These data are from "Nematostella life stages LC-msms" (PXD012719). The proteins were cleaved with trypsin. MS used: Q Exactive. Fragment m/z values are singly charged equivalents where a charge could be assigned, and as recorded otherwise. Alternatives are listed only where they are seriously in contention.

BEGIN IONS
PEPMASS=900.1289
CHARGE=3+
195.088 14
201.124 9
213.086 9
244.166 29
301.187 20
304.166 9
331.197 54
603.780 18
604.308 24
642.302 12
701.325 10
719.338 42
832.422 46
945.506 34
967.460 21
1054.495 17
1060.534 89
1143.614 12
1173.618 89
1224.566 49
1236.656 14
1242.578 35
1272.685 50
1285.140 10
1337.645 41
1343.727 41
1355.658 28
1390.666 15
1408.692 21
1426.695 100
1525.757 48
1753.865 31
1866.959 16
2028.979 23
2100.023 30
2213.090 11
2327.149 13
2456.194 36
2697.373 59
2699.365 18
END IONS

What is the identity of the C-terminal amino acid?
Lysine (K).

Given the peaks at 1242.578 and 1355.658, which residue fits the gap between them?
Difference 113.080, in line with leucine or isoleucine (L/I) (residue mass 113.084).

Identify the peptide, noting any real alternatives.
* GHGFKDPDISTSLAVLDLIDC(cam)ISPK, probability 99%

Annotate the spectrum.
195.088 is b2+, 201.124 is internal IS, 213.086 is internal DP, 244.166 is y2+, 331.197 is y3+, 604.308 is y5+, 642.302 is b6+, 701.325 is y6-H2O+, 719.338 is y6+, 832.422 is y7+, 945.506 is y8+, 967.460 is b9+, 1054.495 is b10+, 1060.534 is y9+, 1173.618 is y10+, 1224.566 is b12-H2O+, 1242.578 is b12+, 1272.685 is y11+, 1337.645 is b13-H2O+, 1343.727 is y12+, 1355.658 is b13+, 1408.692 is b14-H2O+, 1426.695 is b14+, 1525.757 is b15+, 1753.865 is b17+, 1866.959 is b18+

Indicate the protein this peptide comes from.
Uncharacterized protein (NEMVEDRAFT_v1g167354, A7S7E1), residues 559 to 583.